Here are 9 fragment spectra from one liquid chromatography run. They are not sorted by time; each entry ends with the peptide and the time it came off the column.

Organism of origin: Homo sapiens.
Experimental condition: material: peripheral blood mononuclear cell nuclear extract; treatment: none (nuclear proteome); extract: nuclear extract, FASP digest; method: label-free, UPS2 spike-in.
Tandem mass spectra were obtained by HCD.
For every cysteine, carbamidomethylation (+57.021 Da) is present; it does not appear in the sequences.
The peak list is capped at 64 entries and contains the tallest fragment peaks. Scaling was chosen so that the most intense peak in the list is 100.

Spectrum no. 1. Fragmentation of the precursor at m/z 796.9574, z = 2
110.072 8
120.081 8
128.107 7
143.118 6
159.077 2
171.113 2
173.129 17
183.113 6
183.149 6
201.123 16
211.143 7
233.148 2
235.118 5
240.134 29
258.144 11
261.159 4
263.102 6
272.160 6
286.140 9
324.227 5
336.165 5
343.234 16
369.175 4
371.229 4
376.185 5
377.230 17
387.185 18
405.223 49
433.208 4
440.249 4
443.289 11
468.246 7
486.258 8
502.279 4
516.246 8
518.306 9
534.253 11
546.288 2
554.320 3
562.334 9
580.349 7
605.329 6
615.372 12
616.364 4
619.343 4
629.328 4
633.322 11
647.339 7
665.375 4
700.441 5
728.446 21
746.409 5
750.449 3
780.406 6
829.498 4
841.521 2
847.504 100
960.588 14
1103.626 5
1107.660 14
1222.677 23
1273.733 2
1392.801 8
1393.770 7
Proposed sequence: VTGLDFIPGLHPILT - 99%
Annotation: 847.50 y8, 405.22 int(PGLH), 240.13 b3-H2O, 1222.68 y11, 387.19 int(TGLD), 173.13 a2, 343.23 a4, 201.12 b2, 1107.66 y10, 960.59 y9, 443.29 y4, 633.32 b6, 258.14 b3, 562.33 y5-H2O, 286.14 int(GLD), 1392.80 y13, 486.26 b5, 120.08 imm. F, 110.07 imm. H, 468.25 b5-H2O, 211.14 int(IP), 580.35 y5, 183.11 b2-H2O, 263.10 int(DF), 272.16 int(TGL), 183.15 int(IP-CO), 143.12 int(GL-CO), 605.33 a6, 376.19 int(LDF), 235.12 int(HP), 324.23 int(PIL), 746.41 b7, 829.50 y8-H2O, 433.21 int(GLDF), 261.16 int(FI), 371.23 b4, 502.28 int(PGLHP), 750.45 y7, 171.11 int(GL), 159.08 int(TG), 233.15 y2
Recorded at 225.2 min

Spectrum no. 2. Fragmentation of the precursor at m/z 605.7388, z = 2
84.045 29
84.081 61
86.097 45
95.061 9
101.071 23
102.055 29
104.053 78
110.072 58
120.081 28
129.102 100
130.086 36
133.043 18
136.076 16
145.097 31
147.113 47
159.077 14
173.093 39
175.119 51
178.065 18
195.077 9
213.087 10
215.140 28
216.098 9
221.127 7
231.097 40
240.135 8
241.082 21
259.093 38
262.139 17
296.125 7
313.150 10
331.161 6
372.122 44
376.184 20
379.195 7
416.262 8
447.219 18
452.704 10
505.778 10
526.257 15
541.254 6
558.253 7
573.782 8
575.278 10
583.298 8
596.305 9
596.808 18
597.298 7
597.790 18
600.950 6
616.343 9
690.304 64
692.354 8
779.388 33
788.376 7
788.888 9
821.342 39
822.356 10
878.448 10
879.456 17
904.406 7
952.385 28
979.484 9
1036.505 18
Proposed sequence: EEMMDQANDK - 99%
Annotation: 129.10 y1-H2O, 104.05 imm. M, 690.30 y6, 84.08 imm. K-NH3, 147.11 y1, 372.12 b3-H2O, 231.10 a2, 821.34 y7, 259.09 b2, 130.09 y1-NH3, 102.06 a1, 84.05 imm. E-H2O, 952.39 y8, 101.07 imm. Q, 241.08 b2-H2O, 376.18 y3, 447.22 y4, 262.14 y2, 575.28 y5, 558.25 y5-NH3
Recorded at 36.1 min

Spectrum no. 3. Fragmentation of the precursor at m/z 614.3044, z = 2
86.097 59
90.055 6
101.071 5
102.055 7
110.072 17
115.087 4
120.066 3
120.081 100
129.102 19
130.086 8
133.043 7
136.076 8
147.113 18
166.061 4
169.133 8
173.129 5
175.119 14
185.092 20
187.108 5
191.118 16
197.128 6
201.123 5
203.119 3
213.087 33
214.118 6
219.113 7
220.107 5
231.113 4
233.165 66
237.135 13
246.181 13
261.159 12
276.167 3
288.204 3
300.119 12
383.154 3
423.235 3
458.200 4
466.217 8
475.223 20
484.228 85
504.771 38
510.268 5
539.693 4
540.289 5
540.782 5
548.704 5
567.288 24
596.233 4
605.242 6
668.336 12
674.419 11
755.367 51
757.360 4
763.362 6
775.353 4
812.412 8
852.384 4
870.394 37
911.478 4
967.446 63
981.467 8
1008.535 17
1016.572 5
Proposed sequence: FLPDSTGSFTR - 99%
Annotation: 120.08 imm. F, 484.23 y9++, 233.17 a2, 967.45 y9, 86.10 imm. L/I, 755.37 y7, 870.39 y8, 213.09 int(PD), 567.29 y5, 475.22 y9-H2O++, 185.09 int(PD-CO), 175.12 y1, 300.12 int(PDS), 261.16 b2, 668.34 y6, 510.27 y4, 852.38 y8-H2O, 423.24 y3, 276.17 y2
Recorded at 117.1 min

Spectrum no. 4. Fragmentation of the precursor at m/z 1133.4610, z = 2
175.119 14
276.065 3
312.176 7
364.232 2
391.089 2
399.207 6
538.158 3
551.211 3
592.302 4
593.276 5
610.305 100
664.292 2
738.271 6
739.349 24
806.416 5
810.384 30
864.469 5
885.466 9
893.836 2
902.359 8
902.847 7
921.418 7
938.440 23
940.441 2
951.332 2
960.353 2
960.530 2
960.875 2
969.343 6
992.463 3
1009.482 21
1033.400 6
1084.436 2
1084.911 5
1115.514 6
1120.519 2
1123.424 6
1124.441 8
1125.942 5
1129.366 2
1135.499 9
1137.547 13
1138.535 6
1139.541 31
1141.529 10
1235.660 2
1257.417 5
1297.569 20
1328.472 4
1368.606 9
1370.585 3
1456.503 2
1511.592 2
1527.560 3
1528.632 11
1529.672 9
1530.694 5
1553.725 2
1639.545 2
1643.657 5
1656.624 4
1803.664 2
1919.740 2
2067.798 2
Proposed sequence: VTFDCDCACQAQAEPNSHR - 99%
Annotation: 610.31 y5, 810.38 y7, 739.35 y6, 938.44 y8, 1009.48 y9, 1297.57 y11, 175.12 y1, 1137.55 y10, 1528.63 y13, 1368.61 y12, 1124.44 precursor-H2O++, 902.36 y15++, 921.42 y8-NH3, 312.18 y2, 399.21 y3, 969.34 b8, 1033.40 y17++, 738.27 b6, 593.28 y5-NH3, 1643.66 y14, 1257.42 b10, 592.30 y5-H2O, 1656.62 b14, 1328.47 b11, 276.07 int(DC), 1527.56 b13, 992.46 y9-NH3, 538.16 int(FDCD), 1120.52 y10-NH3, 1129.37 b9, 951.33 b8-H2O, 1456.50 b12, 1803.66 y15, 893.84 y15-NH3++, 391.09 int(DCD), 1511.59 y13-NH3
Recorded at 78.6 min

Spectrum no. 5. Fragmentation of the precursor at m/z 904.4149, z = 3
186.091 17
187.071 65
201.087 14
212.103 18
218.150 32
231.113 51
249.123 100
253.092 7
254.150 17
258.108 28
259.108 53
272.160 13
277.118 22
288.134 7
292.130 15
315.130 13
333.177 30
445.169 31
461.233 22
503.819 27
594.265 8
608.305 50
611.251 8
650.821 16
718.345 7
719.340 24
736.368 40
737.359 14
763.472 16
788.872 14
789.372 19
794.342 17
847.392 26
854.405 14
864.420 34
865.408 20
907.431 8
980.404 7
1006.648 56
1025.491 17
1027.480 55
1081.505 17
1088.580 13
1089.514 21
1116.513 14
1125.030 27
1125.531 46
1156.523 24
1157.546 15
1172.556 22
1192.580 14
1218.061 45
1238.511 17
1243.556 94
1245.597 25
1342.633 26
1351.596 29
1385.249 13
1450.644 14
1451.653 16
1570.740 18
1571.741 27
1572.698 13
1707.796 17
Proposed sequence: EFGEAENNIHDLVSEYQQFQDAK - 99%
Annotation: 249.12 a2, 1243.56 y10, 187.07 int(GE), 1027.48 y8, 259.11 b2-H2O, 608.31 y5, 1125.53 y19++ isotope, 1218.06 y21++, 736.37 y6, 864.42 y7, 218.15 y2, 445.17 b4-H2O, 333.18 y3, 1351.60 b12-H2O, 258.11 int(GEA), 1571.74 y13 isotope, 1125.03 y19++, 847.39 y7-NH3, 1342.63 y11, 719.34 y6-NH3, 1156.52 y9, 461.23 y4, 277.12 b2, 1089.51 y18++, 1570.74 y13, 1238.51 b11-H2O, 1707.80 y14, 1451.65 b13-NH3, 292.13 int(YQ), 201.09 int(EA), 1116.51 y19-NH3++, 854.41 y14++, 1450.64 b13-H2O, 315.13 int(AEN), 253.09 int(HD), 718.35 y6-H2O
Recorded at 219.1 min

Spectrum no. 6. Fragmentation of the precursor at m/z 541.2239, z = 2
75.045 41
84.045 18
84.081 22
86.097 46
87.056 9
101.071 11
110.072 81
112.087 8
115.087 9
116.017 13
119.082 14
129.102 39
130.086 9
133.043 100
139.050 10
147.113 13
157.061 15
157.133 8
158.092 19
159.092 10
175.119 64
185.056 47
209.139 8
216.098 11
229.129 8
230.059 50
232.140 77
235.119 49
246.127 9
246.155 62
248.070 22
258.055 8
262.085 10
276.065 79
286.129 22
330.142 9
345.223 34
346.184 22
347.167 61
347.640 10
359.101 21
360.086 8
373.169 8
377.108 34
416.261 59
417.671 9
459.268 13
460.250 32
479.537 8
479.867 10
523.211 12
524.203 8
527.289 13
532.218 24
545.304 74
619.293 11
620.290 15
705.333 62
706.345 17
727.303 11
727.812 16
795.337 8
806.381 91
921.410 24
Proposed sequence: CDTCEAVAR - 99%
Annotation: 133.04 a1, 806.38 y7, 276.07 b2, 545.30 y5, 175.12 y1, 705.33 y6, 246.16 y2, 416.26 y4, 345.22 y3, 377.11 b3, 921.41 y8, 532.22 precursor-H2O++, 248.07 a2, 359.10 b3-H2O, 158.09 y1-NH3, 84.05 imm. E-H2O, 527.29 y5-H2O, 262.09 int(TC), 258.06 b2-H2O, 112.09 imm. R-NH3, 229.13 y2-NH3
Recorded at 26.3 min

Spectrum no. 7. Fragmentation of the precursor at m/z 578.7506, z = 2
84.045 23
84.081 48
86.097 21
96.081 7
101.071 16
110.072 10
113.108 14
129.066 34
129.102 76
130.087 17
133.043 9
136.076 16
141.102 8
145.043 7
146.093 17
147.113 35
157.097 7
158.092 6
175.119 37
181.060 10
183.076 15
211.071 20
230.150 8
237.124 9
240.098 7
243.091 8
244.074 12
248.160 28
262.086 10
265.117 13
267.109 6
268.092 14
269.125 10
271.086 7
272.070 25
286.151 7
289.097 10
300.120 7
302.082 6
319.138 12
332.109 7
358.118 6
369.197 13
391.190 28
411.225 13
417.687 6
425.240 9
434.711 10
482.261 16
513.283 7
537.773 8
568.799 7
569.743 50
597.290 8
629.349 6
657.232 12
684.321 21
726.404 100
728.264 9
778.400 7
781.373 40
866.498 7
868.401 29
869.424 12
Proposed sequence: QCSPSDAYTK - 99%
Annotation: 129.10 y1-H2O, 569.74 precursor-H2O++, 84.08 imm. K-NH3, 781.37 y7, 147.11 y1, 868.40 y8, 391.19 y7++, 248.16 y2, 272.07 b2-NH3, 84.05 imm. Q-NH3, 684.32 y6, 130.09 y1-NH3, 136.08 imm. Y, 482.26 y4, 101.07 a1, 411.23 y3, 657.23 b6-H2O, 289.10 b2, 434.71 y8++, 728.26 b7-H2O, 133.04 imm. C(cam), 597.29 y5, 230.15 y2-H2O, 271.09 b2-H2O, 300.12 int(PSD), 358.12 b3-H2O
Recorded at 31.9 min

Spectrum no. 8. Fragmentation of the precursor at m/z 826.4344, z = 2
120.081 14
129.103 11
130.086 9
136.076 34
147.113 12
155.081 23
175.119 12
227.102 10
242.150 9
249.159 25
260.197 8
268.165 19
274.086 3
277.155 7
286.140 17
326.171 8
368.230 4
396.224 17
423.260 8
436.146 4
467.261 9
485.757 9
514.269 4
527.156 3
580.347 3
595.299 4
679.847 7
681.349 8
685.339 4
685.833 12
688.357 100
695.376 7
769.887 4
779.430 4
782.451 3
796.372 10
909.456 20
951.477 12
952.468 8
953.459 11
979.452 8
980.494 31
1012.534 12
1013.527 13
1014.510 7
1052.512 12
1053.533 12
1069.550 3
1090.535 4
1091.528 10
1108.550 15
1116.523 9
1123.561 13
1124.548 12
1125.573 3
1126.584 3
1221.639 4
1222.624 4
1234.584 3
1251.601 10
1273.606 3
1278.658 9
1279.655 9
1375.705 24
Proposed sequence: LYPGLQALDEEYLK - 99%
Annotation: 688.36 y12++, 136.08 imm. Y, 980.49 y8, 249.16 a2, 1375.71 y12, 155.08 int(PG), 909.46 y7, 268.17 int(PGL), 396.22 int(PGLQ), 1108.55 y9, 147.11 y1, 129.10 y1-H2O, 1091.53 y9-NH3, 796.37 y6, 242.15 int(LQ), 1279.66 y11 isotope, 467.26 int(PGLQA), 1278.66 y11, 130.09 y1-NH3, 260.20 y2, 681.35 y5, 423.26 y3, 679.85 y12-NH3++, 277.16 b2, 769.89 y13++, 1090.54 y9-H2O, 1221.64 y10, 580.35 int(PGLQAL)
Recorded at 208.0 min

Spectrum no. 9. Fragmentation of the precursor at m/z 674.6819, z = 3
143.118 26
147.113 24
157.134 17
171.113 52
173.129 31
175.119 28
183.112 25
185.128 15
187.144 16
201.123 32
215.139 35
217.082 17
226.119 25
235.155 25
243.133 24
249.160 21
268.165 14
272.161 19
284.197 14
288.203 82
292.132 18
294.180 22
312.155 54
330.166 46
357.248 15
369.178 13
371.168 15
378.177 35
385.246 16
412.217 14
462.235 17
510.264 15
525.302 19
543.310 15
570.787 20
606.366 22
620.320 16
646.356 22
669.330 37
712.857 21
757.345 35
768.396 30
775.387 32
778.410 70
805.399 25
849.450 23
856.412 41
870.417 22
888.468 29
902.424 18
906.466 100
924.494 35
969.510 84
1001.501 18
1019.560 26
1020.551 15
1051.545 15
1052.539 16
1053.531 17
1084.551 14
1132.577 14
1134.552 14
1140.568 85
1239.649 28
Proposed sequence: VALENANAVSEGVVHEDLR - 99%
Annotation: 906.47 y8-H2O, 1140.57 y10, 969.51 b10, 288.20 y2, 171.11 b2, 669.33 y5, 924.49 y8, 215.14 int(LE-CO), 768.40 y6, 175.12 y1, 1239.65 y11, 143.12 a2, 805.40 y15++, 243.13 int(LE), 849.45 y7-H2O, 712.86 y13++, 570.79 y10++, 1053.53 y9, 157.13 int(AL-CO), 217.08 int(SE), 620.32 y11++, 185.13 int(AL), 371.17 int(NANA), 284.20 b3
Recorded at 140.7 min